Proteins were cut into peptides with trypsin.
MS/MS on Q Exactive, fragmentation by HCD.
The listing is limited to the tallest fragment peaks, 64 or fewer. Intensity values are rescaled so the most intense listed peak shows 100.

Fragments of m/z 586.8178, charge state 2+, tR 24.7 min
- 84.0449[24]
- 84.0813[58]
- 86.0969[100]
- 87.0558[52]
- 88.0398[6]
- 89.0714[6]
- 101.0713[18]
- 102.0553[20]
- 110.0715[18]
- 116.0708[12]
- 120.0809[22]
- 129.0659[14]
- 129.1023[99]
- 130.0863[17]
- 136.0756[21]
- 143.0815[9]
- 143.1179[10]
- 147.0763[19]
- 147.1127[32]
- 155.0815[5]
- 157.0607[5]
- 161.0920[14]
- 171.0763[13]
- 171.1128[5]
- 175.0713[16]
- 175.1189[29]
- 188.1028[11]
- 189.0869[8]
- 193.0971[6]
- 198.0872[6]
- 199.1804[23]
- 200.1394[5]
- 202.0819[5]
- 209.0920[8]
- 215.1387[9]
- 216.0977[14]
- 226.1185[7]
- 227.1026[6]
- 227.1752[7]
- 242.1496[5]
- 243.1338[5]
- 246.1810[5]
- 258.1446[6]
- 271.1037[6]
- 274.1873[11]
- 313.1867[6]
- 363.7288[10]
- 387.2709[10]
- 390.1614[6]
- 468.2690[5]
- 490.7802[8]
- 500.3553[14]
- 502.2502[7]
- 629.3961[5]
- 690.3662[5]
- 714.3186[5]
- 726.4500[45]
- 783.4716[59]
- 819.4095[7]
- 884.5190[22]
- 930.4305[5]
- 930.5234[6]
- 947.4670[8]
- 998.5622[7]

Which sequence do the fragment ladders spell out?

With a charge of 2+, the precursor at m/z 586.8178 amounts to 1171.621 Da as a neutral molecule.

The y-ion series, read from the C-terminus, with a start of 19.018 (water plus a proton):
y1 175.1189: +156.1011 = R
y2 274.1873: +99.0684 = V
y3 387.2709: +113.0836 = L/I
y4 500.3553: +113.0844 = L/I
y5 629.3961: +129.0408 = E
y6 726.4500: +97.0539 = P
y7 783.4716: +57.0216 = G
y8 884.5190: +101.0474 = T
y9 998.5622: +114.0432 = N
What is left from the last y ion to MH+: 174.07 = possibly S + S

From a start of one proton (1.007), the b ions read from the N-terminal end:
b2 175.0713: +174.0640 = possibly S + S
b4 390.1614: +215.0901 = a gap that may be N + T, or Q + S (this step gives no order)

Reading, N- to C-terminus: [174.0640 Da]NTGPELLVR (unresolved stretches are given as masses). L = Leu or Ile.

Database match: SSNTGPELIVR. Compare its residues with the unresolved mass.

SS weighs 174.064, for the gap of 174.0640.
Total: 1171.620 Da calculated, 1171.621 Da from the precursor.

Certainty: secure, 99%
Peak labels:
imm. L/I	86.10
y7	783.47
imm. N	87.06
y6	726.45
y1	175.12
imm. E-H2O	84.04
y8	884.52
imm. E	102.06
a2	147.08
b2	175.07
y4	500.36
y2	274.19
y3	387.27
y6^2	363.73
y9-H2O^2	490.78
y9	998.56
b4	390.16
b3-H2O	271.10
y5	629.40
b2-H2O	157.06